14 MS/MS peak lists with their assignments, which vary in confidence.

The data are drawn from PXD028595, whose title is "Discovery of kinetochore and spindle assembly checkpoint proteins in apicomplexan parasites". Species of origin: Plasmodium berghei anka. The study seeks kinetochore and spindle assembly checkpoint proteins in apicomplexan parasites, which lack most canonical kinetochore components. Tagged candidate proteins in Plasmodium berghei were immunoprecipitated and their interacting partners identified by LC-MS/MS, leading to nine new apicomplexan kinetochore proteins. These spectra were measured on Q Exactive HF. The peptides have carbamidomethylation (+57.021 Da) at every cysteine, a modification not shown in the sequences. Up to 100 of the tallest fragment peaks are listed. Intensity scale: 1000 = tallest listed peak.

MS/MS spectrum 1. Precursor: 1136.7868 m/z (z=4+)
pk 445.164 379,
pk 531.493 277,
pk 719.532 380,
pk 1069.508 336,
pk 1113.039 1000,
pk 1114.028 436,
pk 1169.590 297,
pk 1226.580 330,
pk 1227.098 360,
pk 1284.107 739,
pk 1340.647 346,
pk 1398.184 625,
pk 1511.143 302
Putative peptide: no reliable match

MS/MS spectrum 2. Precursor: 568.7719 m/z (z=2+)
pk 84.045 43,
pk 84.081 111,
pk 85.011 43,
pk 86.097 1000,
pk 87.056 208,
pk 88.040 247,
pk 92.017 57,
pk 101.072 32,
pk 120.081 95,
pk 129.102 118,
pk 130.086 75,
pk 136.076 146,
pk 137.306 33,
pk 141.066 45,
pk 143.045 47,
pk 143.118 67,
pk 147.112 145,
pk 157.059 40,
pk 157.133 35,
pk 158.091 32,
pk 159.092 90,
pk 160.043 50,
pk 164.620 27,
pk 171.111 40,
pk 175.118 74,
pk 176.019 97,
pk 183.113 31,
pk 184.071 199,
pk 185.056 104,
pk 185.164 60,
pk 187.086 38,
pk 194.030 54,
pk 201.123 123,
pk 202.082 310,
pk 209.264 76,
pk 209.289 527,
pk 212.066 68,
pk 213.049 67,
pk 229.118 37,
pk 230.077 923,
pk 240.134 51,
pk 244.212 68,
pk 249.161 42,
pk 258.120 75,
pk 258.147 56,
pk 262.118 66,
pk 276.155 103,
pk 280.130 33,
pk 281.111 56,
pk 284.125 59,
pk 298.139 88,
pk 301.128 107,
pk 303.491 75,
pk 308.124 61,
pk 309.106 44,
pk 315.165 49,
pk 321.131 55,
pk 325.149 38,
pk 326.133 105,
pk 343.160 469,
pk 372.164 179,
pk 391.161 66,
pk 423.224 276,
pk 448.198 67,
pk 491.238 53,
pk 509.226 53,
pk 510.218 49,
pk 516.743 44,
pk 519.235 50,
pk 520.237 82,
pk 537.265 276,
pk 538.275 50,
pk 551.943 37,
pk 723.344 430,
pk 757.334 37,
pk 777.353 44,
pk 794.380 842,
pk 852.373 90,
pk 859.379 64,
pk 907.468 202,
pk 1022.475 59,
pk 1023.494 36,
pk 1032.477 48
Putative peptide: NN[+0.9840]LSSLM[+15.9949]NAR (leaning) / N[+0.9840]NLSSLM[+15.9949]NAR (doubtful)
Annotation, taking the likeliest candidate: immonium L/I 86.097, a1+ 87.056, y1-NH3+ 158.091, y1+ 175.118, int LS-H2O 183.113, int LS 201.123, a2+ 202.082, b2-H2O+ 212.066, b2-NH3+ 213.049, int N[+0.9840]L 229.118, b2+ 230.077, a3+ 315.165, b3-H2O+ 325.149, b3-NH3+ 326.133, b3+ 343.160, y7+ 794.380, y8+ 907.468

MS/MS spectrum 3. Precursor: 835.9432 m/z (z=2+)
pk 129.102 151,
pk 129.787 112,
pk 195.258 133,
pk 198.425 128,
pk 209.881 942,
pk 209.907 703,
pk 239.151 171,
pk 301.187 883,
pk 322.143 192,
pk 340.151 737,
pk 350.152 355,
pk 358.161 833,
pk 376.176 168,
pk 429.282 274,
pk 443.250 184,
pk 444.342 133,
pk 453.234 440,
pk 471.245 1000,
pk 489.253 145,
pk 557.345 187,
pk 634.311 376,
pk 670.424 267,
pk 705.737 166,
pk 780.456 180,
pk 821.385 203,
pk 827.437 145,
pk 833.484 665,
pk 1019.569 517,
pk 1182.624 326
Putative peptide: unassigned

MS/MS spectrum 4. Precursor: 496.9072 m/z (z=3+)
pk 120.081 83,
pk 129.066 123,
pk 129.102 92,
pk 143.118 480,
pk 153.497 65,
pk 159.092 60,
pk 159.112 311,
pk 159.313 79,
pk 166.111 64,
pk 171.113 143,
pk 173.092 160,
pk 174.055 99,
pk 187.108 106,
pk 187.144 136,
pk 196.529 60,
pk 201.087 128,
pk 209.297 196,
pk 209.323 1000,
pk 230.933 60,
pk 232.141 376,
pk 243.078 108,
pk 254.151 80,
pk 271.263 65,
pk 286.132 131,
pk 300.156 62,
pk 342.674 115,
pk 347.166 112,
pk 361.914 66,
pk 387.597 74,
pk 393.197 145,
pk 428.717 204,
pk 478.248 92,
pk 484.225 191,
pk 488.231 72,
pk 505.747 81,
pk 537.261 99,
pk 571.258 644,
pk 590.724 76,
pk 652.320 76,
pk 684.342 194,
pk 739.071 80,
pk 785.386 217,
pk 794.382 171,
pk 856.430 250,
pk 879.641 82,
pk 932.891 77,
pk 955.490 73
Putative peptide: no confident match

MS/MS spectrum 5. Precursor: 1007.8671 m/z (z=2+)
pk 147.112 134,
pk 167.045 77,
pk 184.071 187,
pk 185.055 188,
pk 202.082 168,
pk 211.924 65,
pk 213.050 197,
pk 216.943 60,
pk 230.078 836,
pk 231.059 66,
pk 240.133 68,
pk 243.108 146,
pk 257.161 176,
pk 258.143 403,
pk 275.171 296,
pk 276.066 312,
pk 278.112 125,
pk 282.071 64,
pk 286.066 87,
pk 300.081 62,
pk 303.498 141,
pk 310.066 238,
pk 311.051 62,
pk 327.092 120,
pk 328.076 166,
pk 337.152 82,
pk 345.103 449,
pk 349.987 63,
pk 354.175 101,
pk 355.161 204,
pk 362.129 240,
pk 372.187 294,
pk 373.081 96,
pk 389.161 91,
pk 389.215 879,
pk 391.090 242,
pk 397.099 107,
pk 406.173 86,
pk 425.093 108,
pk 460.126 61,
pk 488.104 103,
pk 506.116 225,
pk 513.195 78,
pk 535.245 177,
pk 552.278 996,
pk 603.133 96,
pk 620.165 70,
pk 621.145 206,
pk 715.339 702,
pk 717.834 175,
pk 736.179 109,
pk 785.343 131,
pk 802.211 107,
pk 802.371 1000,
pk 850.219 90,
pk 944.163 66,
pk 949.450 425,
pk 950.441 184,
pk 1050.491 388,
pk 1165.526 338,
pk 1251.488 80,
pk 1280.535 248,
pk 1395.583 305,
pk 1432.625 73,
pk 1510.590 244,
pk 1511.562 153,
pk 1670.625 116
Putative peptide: NDDCDDDDTFSYYNQK (confident)
Molecular formula: C82H111N21O37S
Residues whose order the peaks leave open: N1-D2
Annotation: y1+ 147.112, a2+ 202.082, b2-NH3+ 213.050, b2+ 230.078, int DD 231.059, int NQ 243.108, y2-H2O+ 257.161, y2-NH3+ 258.143, y2+ 275.171, int DC 276.066, int YN 278.112, b3-H2O+ 327.092, b3-NH3+ 328.076, b3+ 345.103, y3-NH3+ 372.187, y3+ 389.215, int DDC 391.090, int YNQ 406.173, b4-NH3+ 488.104, int DDCD 506.116, y4-NH3+ 535.245, y4+ 552.278, b5-NH3+ 603.133, b5+ 620.165, y5+ 715.339, y6-NH3+ 785.343, y6+ 802.371, b7+ 850.219, y7+ 949.450, y7+ M+1 950.441, y8+ 1050.491, y9+ 1165.526, y10+ 1280.535, y11+ 1395.583, y12+ 1510.590, y13+ 1670.625

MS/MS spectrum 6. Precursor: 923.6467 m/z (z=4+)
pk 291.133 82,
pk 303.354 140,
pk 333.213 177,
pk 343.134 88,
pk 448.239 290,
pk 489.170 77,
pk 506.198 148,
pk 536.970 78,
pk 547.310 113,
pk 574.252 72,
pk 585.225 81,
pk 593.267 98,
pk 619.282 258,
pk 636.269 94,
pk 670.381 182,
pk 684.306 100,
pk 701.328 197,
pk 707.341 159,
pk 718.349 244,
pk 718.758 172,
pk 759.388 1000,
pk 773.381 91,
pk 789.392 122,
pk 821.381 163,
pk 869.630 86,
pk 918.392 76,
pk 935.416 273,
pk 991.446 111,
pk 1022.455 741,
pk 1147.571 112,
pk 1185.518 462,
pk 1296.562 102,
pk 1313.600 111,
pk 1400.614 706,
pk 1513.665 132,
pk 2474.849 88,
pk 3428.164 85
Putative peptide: not identified

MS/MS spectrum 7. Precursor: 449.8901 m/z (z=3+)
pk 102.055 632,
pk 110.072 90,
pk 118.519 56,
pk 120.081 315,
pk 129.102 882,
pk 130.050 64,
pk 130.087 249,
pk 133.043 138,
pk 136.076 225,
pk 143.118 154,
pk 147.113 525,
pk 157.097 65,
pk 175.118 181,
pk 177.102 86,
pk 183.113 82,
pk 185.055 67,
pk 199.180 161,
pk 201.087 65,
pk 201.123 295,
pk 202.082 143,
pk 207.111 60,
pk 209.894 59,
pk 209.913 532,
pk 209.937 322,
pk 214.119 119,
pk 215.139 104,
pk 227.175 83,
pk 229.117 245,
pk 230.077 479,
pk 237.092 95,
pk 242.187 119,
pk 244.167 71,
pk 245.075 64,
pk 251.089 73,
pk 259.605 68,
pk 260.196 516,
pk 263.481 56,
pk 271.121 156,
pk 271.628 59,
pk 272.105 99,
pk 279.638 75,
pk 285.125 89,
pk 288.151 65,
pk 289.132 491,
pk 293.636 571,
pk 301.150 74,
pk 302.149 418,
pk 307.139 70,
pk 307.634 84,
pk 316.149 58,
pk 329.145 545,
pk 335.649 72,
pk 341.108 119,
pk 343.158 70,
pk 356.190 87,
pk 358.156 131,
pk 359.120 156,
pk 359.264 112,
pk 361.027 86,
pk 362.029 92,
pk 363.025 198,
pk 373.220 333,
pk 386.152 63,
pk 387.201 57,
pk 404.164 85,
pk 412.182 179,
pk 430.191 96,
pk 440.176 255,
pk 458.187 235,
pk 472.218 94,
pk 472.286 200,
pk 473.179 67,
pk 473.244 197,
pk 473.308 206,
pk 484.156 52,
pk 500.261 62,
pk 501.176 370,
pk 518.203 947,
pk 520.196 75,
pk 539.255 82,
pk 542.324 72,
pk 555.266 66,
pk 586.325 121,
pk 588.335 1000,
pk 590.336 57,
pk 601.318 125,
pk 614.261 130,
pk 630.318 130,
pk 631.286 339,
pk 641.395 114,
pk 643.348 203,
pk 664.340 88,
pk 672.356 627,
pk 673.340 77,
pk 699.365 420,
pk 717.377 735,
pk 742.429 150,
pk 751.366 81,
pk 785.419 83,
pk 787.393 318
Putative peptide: CKN[+0.9840]NLEDNVIK (leaning) / CKNN[+0.9840]LEDNVIK (doubtful)
Annotation, taking the likeliest candidate: immonium E 102.055, y1-H2O+ 129.102, y1-NH3+ 130.087, a1+ 133.043, y1+ 147.113, y2-H2O+ 242.187, b4-NH3++ 251.089, b4++ 259.605, y2+ 260.196, b2-H2O+ 271.121, b2-NH3+ 272.105, b2+ 289.132, b5-H2O++ 307.139, b5-NH3++ 307.634, b5++ 316.149, int DNV 329.145, int EDN-H2O 341.108, int N[+0.9840]NL 343.158, int LED 358.156, int EDN 359.120, y3+ 359.264, b3-H2O+ 386.152, b3+ 404.164, int EDNV 458.187, y4+ 473.308, b4-NH3+ 501.176, b4+ 518.203, y5+ 588.335, b5-NH3+ 614.261, b5+ 631.286, y6-H2O+ 699.365, y6+ 717.377

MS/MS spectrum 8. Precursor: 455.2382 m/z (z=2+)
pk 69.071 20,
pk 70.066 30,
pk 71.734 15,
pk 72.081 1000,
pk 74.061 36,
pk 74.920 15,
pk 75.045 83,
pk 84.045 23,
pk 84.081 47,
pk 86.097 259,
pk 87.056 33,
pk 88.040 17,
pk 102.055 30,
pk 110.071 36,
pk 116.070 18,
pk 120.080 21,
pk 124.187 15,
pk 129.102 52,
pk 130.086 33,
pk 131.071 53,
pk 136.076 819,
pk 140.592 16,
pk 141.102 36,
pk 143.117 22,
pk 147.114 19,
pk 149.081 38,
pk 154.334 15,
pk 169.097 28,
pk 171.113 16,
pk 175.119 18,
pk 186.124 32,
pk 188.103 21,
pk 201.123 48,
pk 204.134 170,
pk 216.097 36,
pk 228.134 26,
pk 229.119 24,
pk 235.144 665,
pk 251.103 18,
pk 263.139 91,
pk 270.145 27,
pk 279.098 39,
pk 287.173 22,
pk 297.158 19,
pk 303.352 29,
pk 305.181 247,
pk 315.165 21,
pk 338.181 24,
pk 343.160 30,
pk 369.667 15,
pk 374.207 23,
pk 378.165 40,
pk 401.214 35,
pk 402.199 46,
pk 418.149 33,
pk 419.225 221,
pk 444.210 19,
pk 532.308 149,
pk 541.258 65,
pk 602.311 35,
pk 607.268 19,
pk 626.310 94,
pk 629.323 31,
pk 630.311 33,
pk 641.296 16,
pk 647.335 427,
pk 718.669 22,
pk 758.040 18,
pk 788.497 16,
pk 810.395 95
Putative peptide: YVN[+0.9840]ITNGK (fairly confident)
Molecular formula: C40H64N10O14
Residues whose order the peaks leave open: Y1-V2, T5-N6
Annotation: immonium V 72.081, immonium T 74.061, immonium K-NH3 84.081, immonium L/I 86.097, immonium N 87.056, y1-H2O+ 129.102, y1-NH3+ 130.086, immonium Y 136.076, y1+ 147.114, y2-H2O+ 186.124, int TN-CO 188.103, int N[+0.9840]I-CO 201.123, y2+ 204.134, int TN 216.097, int N[+0.9840]I 229.119, a2+ 235.144, b2+ 263.139, y6-H2O++ 315.165, b3+ 378.165, y4-H2O+ 401.214, y4-NH3+ 402.199, y4+ 419.225, int N[+0.9840]ITN 444.210, y5+ 532.308, y6-H2O+ 629.323, y6-NH3+ 630.311, y6+ 647.335

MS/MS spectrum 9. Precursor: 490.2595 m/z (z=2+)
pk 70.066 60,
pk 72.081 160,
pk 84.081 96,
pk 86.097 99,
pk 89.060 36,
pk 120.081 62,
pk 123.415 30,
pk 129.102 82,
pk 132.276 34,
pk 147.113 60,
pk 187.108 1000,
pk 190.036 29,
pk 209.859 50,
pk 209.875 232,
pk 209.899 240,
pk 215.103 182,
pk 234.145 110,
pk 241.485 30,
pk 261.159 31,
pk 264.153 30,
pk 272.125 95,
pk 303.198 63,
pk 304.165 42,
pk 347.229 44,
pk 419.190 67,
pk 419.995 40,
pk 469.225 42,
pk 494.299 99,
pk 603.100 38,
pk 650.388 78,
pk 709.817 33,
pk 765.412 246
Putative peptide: unidentified

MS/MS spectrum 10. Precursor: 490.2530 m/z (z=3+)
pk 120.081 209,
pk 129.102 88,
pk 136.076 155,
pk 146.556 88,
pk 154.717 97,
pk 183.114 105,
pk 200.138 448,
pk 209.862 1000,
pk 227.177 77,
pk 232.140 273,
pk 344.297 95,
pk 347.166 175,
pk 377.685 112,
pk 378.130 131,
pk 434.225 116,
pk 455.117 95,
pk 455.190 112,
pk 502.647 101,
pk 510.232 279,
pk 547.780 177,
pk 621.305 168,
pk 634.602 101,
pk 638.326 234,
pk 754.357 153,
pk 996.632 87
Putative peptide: NLFDDLIKYN[+0.9840]GR (confident)
Molecular formula: C66H101N17O21
Residues whose order the peaks leave open: N1-L2, D4-I7, G11-R12
Annotation: immonium F 120.081, immonium Y 136.076, a2+ 200.138, int LI 227.177, y2+ 232.140, y3+ 347.166, int FDD 378.130, y4+ 510.232, y9++ 547.780, y10++ 621.305, y5+ 638.326

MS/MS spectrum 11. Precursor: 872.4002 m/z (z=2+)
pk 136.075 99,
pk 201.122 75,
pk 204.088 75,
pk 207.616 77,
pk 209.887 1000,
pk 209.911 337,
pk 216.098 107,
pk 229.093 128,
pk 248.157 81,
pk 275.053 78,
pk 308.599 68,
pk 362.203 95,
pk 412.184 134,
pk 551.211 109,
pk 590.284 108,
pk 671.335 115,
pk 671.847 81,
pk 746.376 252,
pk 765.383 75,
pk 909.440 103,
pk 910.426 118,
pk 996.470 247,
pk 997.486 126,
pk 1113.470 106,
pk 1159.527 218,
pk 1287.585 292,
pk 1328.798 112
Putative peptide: NNN[+0.9840]LGAYSYGVNNNTK (leaning) / N[+0.9840]NNLGAYSYGVNNNTK (doubtful) / NN[+0.9840]NLGAYSYGVNNNTK (doubtful)
Annotation, taking the likeliest candidate: immonium Y 136.075, b2+ 229.093, y2+ 248.157, y3+ 362.203, y5+ 590.284, y6-H2O+ 671.335, y7+ 746.376, y8+ 909.440, y9+ 996.470, y9+ M+1 997.486, y10+ 1159.527, y12+ 1287.585

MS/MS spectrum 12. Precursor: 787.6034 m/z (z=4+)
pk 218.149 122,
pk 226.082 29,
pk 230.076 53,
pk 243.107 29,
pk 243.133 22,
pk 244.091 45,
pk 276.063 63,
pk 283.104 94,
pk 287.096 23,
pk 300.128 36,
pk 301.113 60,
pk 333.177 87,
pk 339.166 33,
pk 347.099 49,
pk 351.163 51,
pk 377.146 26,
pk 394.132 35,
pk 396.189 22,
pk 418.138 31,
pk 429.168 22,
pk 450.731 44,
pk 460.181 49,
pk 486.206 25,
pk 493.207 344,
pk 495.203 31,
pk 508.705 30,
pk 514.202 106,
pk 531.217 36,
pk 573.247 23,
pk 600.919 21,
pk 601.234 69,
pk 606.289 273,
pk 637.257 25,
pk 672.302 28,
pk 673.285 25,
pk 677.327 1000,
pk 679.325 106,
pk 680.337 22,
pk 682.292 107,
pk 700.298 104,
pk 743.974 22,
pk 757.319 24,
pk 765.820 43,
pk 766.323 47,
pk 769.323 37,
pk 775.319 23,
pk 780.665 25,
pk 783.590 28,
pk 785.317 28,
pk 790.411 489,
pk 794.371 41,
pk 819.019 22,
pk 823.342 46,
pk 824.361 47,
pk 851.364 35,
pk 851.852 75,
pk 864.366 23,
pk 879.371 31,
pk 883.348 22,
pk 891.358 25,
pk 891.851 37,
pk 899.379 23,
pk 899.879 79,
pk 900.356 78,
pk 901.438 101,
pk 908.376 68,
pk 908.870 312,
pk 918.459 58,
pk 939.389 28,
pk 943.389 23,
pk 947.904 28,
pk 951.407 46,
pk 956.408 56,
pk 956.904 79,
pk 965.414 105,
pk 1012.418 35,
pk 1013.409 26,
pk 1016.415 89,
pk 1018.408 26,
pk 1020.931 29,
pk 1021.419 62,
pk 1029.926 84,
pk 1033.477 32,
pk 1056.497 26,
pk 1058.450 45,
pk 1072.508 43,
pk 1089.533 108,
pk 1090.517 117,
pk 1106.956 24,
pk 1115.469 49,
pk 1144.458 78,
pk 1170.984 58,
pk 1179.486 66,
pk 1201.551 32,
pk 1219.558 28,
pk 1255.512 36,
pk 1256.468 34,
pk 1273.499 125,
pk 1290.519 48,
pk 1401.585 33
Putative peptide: NDFHSVSNDQEKEN[+0.9840]GNLEGNQIAICDAK (fairly confident)
Molecular formula: C128H199N39O52S
Residues whose order the peaks leave open: N1-D2, S7-D9, A27-K28
Annotation: y2+ 218.149, b2+ 230.076, int NQ 243.107, int LE 243.133, int DQ 244.091, int CD 276.063, int EGN-H2O 283.104, int N[+0.9840]GN 287.096, int GNQ 300.128, int EGN 301.113, y3+ 333.177, y6++ 339.166, int CDA 347.099, b3+ 377.146, int EGNQ 429.168, y8-H2O++ 450.731, int AICD 460.181, a4+ 486.206, y4+ 493.207, b9++ 508.705, b4+ 514.202, a5+ 573.247, b5+ 601.234, y5+ 606.289, b11++ 637.257, a6+ 672.302, y6+ 677.327, b6-H2O+ 682.292, b6+ 700.298, b20+++ 743.974, b13-NH3++ 757.319, b13++ 765.820, b13++ M+1 766.323, b7-H2O+ 769.323, y7+ 790.411, b14++ 823.342, b22+++ 824.361, b15++ 851.852, b8-H2O+ 883.348, b16-H2O++ 899.879, b16-NH3++ 900.356, y8-NH3+ 901.438, b16++ 908.870, y8+ 918.459, b17-H2O++ 956.408, b17-NH3++ 956.904, b17++ 965.414, b9+ 1016.415, b18-H2O++ 1020.931, b18-NH3++ 1021.419, b18++ 1029.926, b19++ 1058.450, y10-NH3+ 1072.508, y10+ 1089.533, b20-NH3++ 1106.956, b20++ 1115.469, b10+ 1144.458, b21-NH3++ 1170.984, b21++ 1179.486, y11-NH3+ 1201.551, b11-H2O+ 1255.512, b11-NH3+ 1256.468, b11+ 1273.499, b12+ 1401.585

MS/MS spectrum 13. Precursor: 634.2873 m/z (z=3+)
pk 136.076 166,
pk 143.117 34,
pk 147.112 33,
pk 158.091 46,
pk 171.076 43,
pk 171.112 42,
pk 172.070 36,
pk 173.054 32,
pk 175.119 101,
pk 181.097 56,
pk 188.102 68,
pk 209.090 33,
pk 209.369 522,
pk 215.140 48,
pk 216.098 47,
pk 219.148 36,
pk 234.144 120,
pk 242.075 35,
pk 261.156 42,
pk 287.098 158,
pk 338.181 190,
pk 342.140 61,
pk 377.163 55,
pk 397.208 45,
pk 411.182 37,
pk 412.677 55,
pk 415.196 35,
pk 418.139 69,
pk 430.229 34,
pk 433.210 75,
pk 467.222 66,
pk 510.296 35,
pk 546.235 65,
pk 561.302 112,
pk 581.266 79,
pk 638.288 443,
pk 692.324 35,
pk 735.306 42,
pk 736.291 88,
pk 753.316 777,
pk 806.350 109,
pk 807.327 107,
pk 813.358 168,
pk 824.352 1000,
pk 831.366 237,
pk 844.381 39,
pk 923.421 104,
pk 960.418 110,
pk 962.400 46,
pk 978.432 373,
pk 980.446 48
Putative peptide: DGNMKPTSFVAN[+0.9840]GNEYR (confident)
Molecular formula: C80H121N23O29S
Residues whose order the peaks leave open: D1-G2, P6-S8
Annotation: immonium Y 136.076, int VA-CO 143.117, y1-NH3+ 158.091, int VA 171.112, int GN 172.070, b2+ 173.054, y1+ 175.119, b3+ 287.098, y2+ 338.181, y6++ 377.163, y7++ 412.677, b4+ 418.139, int PTSF 433.210, y3+ 467.222, b5+ 546.235, y4+ 581.266, y5+ 638.288, y6-H2O+ 735.306, y6-NH3+ 736.291, y6+ 753.316, y7-NH3+ 807.327, b8-H2O+ 813.358, y7+ 824.352, b8+ 831.366, y8+ 923.421, b9-H2O+ 960.418, b9+ 978.432

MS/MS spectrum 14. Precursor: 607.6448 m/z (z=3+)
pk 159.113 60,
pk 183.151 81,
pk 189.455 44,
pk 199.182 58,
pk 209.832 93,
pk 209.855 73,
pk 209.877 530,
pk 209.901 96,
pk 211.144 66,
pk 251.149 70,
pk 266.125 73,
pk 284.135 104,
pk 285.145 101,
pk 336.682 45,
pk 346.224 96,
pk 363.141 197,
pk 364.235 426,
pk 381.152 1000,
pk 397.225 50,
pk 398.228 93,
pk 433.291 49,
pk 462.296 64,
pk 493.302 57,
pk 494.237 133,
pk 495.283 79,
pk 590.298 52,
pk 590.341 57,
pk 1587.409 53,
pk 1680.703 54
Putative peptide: no peptide assigned